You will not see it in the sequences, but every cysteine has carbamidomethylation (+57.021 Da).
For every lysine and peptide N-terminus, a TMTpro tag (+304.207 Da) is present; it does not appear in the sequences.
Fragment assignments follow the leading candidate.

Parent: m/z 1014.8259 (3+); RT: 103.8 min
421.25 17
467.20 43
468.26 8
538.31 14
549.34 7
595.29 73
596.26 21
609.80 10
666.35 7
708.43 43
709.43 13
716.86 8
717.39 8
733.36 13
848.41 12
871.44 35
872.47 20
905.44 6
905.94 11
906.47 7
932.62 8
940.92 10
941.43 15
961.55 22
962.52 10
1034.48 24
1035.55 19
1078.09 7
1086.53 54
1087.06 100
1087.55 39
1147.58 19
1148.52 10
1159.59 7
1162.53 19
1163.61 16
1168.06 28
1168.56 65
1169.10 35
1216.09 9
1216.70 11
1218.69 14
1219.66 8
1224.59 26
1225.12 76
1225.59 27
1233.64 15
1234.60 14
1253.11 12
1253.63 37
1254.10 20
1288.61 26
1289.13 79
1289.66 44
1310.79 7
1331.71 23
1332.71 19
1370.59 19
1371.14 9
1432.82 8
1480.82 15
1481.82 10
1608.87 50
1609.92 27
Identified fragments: y(3) (467.20) | y(3) isotope (468.26) | y(4) (538.31) | y(5) (595.29) | y(5) isotope (596.26) | b(10)++ (609.80) | b(11)++ (666.35) | y(6) (708.43) | y(6) isotope (709.43) | b(12)++ (716.86) | b(5) (733.36) | b(6) (848.41) | y(7) (871.44) | y(7) isotope (872.47) | b(15)++ (905.94) | b(16)++ (941.43) | b(7) (961.55) | b(7) isotope (962.52) | y(8) (1034.48) | y(8) isotope (1035.55) | b(18)++ (1086.53) | b(9) (1147.58) | b(9) isotope (1148.52) | y(9) (1162.53) | y(9) isotope (1163.61) | b(19)++ (1168.56) | b(10) (1218.69) | b(10) isotope (1219.66) | b(20)++ (1224.59) | y(10) (1233.64) | b(21)++ or y(22)-H2O++ (1253.11) | b(22)++ (1288.61) | b(11) (1331.71) | b(11) isotope (1332.71) | b(23)++ (1370.59) | b(12) (1432.82)
Interpretation: TGGNVDLGEALTDDFAQYYLGAYER (confidence 99%)
Elemental formula: C129[13C]7H201N31[15N]2O46; Calculated mass: 3041.4579 Da; Intensity explained: 52%; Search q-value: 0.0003; Species: Streptomyces formicae; Measured neutral mass: 3041.456 Da; Residues the ladder does not order: T1-V5, G8-E9, D13-F15, E24-R25

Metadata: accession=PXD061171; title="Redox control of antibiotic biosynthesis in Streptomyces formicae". The biological source of the sample is Streptomyces formicae. Sample conditions: material: whole-cell biomass; medium: SFM agar; time: 5 days growth. Digestion of the proteins employed trypsin. Peptides were fragmented with CID and the spectra were recorded on Orbitrap Eclipse. Expect fragment mass errors of up to 0.5 m/z.